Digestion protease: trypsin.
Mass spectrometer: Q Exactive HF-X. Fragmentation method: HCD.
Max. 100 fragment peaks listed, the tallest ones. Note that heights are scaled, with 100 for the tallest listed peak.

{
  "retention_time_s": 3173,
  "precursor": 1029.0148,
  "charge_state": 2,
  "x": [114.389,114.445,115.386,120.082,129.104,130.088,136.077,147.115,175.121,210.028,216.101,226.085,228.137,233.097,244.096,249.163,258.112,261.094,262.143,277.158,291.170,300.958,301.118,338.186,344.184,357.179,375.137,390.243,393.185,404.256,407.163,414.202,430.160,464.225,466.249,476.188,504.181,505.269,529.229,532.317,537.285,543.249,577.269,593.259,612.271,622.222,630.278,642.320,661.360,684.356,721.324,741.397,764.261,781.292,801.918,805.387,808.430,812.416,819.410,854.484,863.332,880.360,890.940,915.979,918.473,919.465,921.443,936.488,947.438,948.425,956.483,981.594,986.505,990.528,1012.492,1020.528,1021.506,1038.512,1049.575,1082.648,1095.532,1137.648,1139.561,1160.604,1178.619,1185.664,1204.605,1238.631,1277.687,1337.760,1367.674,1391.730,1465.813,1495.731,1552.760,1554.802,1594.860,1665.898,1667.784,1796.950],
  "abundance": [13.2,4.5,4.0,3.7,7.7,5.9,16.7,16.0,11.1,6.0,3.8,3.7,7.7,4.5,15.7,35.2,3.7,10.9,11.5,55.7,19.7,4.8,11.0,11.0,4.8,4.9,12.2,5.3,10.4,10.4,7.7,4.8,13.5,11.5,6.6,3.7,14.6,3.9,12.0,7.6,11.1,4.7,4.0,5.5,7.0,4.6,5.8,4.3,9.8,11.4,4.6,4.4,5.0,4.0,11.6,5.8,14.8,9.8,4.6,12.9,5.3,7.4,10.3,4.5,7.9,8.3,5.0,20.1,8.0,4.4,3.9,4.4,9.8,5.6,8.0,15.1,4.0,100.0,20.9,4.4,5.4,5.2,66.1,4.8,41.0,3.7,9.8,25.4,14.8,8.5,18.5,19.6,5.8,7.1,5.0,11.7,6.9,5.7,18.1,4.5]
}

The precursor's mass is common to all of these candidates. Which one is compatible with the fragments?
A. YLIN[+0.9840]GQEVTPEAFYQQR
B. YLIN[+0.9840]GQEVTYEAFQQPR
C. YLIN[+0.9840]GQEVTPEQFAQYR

C, namely YLIN[+0.9840]GQEVTPEQFAQYR.

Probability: 99%
Fragment ions: 175.121: y1; 338.186: y2; 466.249: y3; 537.285: y4; 684.356: y5; 812.416: y6; 1038.512: y8; 1139.561: y9; 1238.631: y10; 1367.674: y11; 1495.731: y12; 1552.760: y13; 1667.784: y14; 890.940: y15++; 277.158: b2; 390.243: b3; 505.269: b4; 918.473: b8; 249.163: a2; 301.118: int(N[+0.9840]GQ); 357.179: int(QEV); 414.202: int(IN[+0.9840]GQ); 430.160: int(N[+0.9840]GQE); 120.082: imm. F; 136.077: imm. Y